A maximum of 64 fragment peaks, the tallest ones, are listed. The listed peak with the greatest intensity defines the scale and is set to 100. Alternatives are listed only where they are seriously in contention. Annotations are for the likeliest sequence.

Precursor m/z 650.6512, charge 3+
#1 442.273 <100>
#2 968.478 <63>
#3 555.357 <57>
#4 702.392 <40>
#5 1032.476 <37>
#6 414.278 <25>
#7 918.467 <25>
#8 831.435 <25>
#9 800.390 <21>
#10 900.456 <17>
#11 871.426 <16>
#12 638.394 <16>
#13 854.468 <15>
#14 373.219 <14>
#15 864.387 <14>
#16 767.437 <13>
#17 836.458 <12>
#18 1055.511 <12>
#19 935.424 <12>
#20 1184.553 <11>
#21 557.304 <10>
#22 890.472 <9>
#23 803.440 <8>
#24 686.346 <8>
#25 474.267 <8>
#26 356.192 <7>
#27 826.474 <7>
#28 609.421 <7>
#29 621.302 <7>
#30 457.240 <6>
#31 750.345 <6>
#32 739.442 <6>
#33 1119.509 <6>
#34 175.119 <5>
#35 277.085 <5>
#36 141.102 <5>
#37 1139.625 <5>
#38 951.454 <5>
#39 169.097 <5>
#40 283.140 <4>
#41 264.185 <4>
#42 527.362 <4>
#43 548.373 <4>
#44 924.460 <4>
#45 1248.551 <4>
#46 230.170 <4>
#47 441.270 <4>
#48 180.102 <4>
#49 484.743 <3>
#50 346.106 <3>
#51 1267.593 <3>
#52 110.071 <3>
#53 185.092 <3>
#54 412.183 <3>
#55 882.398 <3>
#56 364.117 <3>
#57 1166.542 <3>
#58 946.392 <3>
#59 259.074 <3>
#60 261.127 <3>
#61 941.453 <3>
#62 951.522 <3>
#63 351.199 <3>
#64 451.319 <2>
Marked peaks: [(110.071, "H immonium"), (141.102, "int(PA-CO)"), (169.097, "int(PA)"), (175.119, "y1"), (185.092, "int(SP)"), (259.074, "int(M[Oxidation]E-H2O)"), (261.127, "int(LM[Oxidation])"), (277.085, "int(M[Oxidation]E)"), (283.140, "int(PAN)"), (346.106, "int(M[Oxidation]ES-H2O)"), (356.192, "y3-NH3"), (364.117, "int(M[Oxidation]ES)"), (373.219, "y3"), (412.183, "int(PANE)"), (414.278, "a1"), (442.273, "b1"), (457.240, "y4-NH3"), (474.267, "y4"), (527.362, "a2"), (555.357, "b2"), (557.304, "y5-CH4SO"), (621.302, "y5"), (638.394, "b3-CH4SO"), (686.346, "y6-CH4SO"), (702.392, "b3"), (750.345, "y6"), (767.437, "b4-CH4SO"), (800.390, "y7-CH4SO"), (803.440, "a4"), (831.435, "b4"), (854.468, "b5-CH4SO"), (864.387, "y7"), (871.426, "y8-CH4SO"), (890.472, "a5"), (900.456, "b5-H2O"), (918.467, "b5"), (935.424, "y8"), (951.522, "b6-CH4SO"), (968.478, "y9-CH4SO"), (1032.476, "y9"), (1055.511, "y10-CH4SO"), (1119.509, "y10"), (1184.553, "y11-CH4SO"), (1248.551, "y11")]
ID: [TMTpro]-HLM[Oxidation]ESPANEM[Oxidation]TPTR (prob. 0.99)
PTMs: a TMTpro tag on the N-terminus, oxidation on M3 and oxidation on M10 | Elemental formula: C74[13C]7H133N21[15N]2O28S2 | Calculated mass: 1948.9307 Da | Precursor error: +0.5 ppm | Bond coverage: 12 of 13 | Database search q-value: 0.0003 | From protein: Cytosol aminopeptidase (Lap3, Q9CPY7) | Protein positions: 201-214

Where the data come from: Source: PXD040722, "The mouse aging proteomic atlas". Sampled organism(s): Mus musculus. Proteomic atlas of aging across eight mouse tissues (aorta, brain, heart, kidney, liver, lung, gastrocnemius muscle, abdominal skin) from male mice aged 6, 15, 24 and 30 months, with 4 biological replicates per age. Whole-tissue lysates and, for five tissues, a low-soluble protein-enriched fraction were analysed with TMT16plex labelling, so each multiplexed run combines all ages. Experimental condition: strain: C57BL/6J; genotype: wild type; mixed in run: ages 6, 15, 24 and 30 months. Cleaved with trypsin. Note that the instrument was Orbitrap Fusion Lumos.